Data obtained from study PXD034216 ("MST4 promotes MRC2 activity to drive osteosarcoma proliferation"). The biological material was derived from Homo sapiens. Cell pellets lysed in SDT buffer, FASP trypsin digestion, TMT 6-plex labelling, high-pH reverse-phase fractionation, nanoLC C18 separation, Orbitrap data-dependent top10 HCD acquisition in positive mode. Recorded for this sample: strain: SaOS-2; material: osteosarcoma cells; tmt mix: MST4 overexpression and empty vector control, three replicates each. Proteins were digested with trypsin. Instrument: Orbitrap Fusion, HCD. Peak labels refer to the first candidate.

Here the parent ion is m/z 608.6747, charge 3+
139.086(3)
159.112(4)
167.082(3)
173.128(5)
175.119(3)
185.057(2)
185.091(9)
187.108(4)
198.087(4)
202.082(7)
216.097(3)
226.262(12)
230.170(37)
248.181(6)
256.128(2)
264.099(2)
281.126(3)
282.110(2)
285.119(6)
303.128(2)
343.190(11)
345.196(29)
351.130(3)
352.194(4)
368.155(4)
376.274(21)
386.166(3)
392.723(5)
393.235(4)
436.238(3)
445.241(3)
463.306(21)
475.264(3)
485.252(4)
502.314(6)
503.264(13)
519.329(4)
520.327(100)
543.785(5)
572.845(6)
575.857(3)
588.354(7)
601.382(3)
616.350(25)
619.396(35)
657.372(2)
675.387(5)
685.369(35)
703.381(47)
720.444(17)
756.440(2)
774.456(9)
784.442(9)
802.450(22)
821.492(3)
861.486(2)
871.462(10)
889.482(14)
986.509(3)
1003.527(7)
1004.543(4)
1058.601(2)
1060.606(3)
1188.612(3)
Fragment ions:
376.274	y1
463.306	y2
520.327	y3
619.396	y4
720.444	y5
821.492	y6
475.264	y12+++
1003.527	b8
502.314	y3-H2O
601.382	y4-H2O
485.252	b3-NH3
685.369	b5-NH3
784.442	b6-NH3
871.462	b7-NH3
159.112	internal-SV-CO
187.108	internal-SV
230.170	cleaved tag
Interpretation: [TMT6plex]-NGTLSVSDTTVGSK[TMT6plex]
How sure: fairly confident, 90%
Close rivals: nothing close
Modifications: a TMT 6/10/11-plex tag on the N-terminus and a TMT 6/10/11-plex tag on K14; Calculated monoisotopic mass: 1823.0042 Da; Precursor mass error: -1.1 ppm; Matched intensity: 49%; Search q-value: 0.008; Protein: Nucleolar protein 10 (NOL10, Q9BSC4); Residues: 628-641; Species: Homo sapiens; Neutral mass: 1823.002 Da; Residues whose order the peaks leave open: N1-G2, T3-D8